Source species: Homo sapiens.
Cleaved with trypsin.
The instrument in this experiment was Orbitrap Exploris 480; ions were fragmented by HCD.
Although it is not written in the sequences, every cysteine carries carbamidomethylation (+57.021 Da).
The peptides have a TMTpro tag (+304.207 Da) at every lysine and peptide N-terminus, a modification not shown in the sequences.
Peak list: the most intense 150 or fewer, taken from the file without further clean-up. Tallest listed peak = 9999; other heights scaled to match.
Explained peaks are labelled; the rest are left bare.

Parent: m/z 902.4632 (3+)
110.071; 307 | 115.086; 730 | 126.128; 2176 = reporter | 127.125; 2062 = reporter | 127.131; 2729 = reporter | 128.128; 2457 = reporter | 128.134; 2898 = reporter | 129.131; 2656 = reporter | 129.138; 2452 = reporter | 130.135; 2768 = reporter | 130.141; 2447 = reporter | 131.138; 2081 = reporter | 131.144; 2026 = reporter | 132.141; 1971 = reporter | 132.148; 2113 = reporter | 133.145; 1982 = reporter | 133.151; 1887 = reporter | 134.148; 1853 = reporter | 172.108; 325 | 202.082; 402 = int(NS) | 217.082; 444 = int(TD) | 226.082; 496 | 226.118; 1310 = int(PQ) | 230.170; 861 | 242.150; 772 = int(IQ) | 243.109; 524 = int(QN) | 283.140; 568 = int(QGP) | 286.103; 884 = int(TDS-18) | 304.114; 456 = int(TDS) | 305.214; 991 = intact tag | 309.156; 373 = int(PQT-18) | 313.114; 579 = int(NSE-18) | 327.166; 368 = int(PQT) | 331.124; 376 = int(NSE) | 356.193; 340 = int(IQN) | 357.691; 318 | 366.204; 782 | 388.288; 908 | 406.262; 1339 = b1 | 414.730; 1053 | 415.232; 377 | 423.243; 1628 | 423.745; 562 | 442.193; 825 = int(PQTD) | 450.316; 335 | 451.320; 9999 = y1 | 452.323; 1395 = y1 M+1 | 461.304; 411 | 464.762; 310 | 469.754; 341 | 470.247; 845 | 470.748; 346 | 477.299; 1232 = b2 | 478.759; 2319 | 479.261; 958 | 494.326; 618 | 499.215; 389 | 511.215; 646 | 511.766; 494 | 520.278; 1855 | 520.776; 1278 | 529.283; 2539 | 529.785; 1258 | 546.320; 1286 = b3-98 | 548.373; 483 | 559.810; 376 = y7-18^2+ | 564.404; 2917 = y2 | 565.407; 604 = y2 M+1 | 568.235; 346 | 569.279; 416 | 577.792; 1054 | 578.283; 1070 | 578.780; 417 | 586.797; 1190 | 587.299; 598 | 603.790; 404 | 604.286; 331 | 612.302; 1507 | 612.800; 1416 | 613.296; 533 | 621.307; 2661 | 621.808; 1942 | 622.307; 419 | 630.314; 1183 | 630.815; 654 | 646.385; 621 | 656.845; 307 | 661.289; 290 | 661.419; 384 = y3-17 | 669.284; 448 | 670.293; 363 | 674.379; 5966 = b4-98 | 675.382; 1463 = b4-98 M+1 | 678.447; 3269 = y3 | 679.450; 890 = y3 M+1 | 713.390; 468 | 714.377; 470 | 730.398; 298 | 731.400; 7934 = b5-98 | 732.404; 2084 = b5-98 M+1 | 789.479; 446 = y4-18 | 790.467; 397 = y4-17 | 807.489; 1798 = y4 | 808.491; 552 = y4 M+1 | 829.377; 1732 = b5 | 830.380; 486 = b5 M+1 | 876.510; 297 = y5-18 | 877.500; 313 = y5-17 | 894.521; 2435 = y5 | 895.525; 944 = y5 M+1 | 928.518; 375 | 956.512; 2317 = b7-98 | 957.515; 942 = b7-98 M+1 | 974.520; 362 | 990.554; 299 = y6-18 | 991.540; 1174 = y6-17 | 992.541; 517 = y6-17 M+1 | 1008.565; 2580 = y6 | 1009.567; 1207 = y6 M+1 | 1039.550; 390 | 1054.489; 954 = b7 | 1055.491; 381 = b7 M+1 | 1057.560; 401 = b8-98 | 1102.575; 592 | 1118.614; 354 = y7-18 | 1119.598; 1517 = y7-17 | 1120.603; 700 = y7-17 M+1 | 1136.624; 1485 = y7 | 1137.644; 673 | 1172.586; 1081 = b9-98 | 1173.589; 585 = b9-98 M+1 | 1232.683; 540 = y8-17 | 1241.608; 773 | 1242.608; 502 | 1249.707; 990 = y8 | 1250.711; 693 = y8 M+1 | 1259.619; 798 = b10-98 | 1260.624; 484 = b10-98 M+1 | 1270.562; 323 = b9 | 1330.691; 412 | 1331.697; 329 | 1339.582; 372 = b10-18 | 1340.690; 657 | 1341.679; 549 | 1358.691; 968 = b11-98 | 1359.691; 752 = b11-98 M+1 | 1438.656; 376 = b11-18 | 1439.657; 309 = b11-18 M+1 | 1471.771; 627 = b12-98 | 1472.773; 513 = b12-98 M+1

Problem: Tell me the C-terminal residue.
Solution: Lysine, symbol K.

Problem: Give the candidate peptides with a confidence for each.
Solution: TAS[+79.9663]QGPQTDSVIQNSENIK
Est. probability: 99%
Close rivals: none found

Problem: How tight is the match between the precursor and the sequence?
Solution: The theoretical m/z is 902.4595, which gives an error of +4.1 ppm.